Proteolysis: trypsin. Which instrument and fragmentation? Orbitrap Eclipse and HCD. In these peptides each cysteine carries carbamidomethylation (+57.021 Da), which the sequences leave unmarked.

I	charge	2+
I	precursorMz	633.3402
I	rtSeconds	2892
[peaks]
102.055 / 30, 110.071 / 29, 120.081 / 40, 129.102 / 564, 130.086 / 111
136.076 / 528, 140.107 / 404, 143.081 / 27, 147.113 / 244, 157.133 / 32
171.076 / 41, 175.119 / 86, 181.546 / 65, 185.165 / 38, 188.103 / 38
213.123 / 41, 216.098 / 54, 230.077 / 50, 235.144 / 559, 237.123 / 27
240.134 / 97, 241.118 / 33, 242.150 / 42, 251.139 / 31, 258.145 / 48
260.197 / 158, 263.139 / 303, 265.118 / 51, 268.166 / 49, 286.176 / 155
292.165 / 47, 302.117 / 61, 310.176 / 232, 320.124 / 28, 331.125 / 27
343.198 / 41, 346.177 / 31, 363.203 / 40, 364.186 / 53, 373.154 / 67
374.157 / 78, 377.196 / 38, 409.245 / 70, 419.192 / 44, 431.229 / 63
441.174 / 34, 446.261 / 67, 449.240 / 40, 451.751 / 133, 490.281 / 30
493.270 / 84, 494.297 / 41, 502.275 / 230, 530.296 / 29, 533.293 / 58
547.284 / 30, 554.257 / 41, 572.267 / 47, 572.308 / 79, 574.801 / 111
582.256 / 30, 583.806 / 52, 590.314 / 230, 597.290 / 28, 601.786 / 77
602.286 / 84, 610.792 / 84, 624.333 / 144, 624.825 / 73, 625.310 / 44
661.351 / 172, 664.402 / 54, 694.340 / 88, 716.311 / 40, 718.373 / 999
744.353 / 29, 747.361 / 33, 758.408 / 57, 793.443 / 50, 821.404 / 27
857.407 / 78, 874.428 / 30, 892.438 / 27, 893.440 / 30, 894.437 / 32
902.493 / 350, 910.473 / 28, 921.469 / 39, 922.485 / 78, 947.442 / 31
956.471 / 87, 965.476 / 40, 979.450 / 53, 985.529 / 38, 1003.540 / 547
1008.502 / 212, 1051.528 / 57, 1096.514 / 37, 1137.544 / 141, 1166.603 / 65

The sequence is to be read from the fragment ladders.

The precursor at m/z 633.3402 with charge 2+ has a neutral mass of 1264.666 Da.

From the C-terminus, the y series, with water plus one proton (19.018) as its origin:
y1 147.113: +128.095 = K
y2 260.197: +113.084 = L/I
y 446.261: +186.064 = a gap, perhaps W, or A + D, or E + G
y 533.293: +87.032 = S
y 590.314: +57.021 = G
y 661.351: +71.037 = A
y 718.373: +57.022 = G
y 902.493: +184.120 = a gap, perhaps A + L/I
y 1003.540: +101.047 = T
y 1166.603: +163.063 = Y
From the final y ion to the full peptide (MH+): 99.07 = V

b ladder, read from the N-terminal end, beginning with a proton (1.007):
b2 263.139: +262.132 = a gap, perhaps V + Y
b3 364.186: +101.047 = T

These steps get as far as VYT<184.120>GAGS<186.064>LK, leaving the gaps open. Any L could be I.

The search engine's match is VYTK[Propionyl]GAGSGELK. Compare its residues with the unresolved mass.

- K[Propionyl]: calculated 184.121, observed 184.120
- GE: calculated 186.064, observed 186.064
Peptide mass: 1264.666 Da (calculated).

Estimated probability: 90%
Peak annotations:
- 147.113: y_1
- 260.197: y_2
- 446.261: y_4
- 533.293: y_5
- 590.314: y_6
- 661.351: y_7
- 718.373: y_8
- 902.493: y_9
- 451.751: y_9²⁺
- 1003.540: y_10
- 502.275: y_10²⁺
- 1166.603: y_11
- 583.806: y_11²⁺
- 263.139: b_2
- 364.186: b_3
- 129.102: y_1-H2O
- 130.086: y_1-NH3
- 572.308: y_6-H2O
- 985.529: y_10-H2O
- 493.270: y_10-H2O²⁺
- 574.801: y_11-H2O²⁺
- 346.177: b_3-H2O
- 530.296: b_4-H2O
- 235.144: a_2
- 624.333: parent-H2O²⁺
- 624.825: parent-NH3²⁺
- 216.098: internal-AGS
- 237.123: internal-YT-CO
- 242.150: internal-K[Propionyl]G
- 265.118: internal-YT
- 268.166: internal-TK[Propionyl]-H2O
- 286.176: internal-TK[Propionyl]
- 331.125: internal-GSGE
- 343.198: internal-TK[Propionyl]G
- 431.229: internal-YTK[Propionyl]-H2O
- 449.240: internal-YTK[Propionyl]
- 102.055: imm. E
- 136.076: imm. Y